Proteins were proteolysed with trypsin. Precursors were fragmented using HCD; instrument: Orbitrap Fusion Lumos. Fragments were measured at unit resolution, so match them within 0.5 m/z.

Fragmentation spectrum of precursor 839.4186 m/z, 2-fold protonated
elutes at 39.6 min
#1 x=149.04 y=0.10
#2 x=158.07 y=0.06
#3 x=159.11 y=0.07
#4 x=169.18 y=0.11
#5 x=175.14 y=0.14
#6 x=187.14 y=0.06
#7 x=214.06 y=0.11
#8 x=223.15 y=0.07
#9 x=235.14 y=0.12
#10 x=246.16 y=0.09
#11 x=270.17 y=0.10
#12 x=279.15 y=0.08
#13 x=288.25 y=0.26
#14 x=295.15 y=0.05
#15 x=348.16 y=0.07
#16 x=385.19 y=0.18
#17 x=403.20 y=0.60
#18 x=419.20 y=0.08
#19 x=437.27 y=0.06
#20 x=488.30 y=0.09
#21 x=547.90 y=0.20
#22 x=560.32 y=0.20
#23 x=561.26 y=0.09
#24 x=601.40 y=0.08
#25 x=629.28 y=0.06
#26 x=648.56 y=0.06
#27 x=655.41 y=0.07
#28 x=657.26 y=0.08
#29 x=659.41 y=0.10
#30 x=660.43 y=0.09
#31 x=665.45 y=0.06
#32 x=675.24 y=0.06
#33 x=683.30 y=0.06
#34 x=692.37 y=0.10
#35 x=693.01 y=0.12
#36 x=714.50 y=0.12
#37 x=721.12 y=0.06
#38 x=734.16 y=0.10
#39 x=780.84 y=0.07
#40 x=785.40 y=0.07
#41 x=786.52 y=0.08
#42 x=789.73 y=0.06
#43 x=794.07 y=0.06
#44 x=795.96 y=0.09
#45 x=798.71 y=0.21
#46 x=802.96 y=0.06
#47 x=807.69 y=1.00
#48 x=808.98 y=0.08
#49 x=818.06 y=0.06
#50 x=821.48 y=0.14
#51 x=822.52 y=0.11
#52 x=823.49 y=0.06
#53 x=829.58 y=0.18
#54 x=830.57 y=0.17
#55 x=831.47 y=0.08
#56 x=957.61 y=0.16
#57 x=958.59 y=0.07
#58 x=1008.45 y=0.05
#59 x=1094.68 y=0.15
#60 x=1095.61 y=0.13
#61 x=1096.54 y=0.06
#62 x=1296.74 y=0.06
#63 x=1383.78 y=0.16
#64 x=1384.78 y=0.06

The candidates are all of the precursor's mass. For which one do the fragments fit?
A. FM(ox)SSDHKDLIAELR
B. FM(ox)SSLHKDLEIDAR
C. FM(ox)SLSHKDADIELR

Which one? A, FM(ox)SSDHKDLIAELR.

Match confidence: 99%
Identified fragments: 175.14 is y1 +R; 288.25 is y2 +L; 488.30 is y4 +AE; 601.40 is y5 +I; 714.50 is y6 +L; 829.58 is y7 +D; 957.61 is y8 +K; 1094.68 is y9 +H; 547.90 is y9²⁺; 1296.74 is y11 +SD; 1383.78 is y12 +S; 692.37 is y12²⁺; 295.15 is b2 +FM(ox); 158.07 is y1-NH3; 270.17 is y2-H2O; 958.59 is y8 iso1; 1384.78 is y12 iso1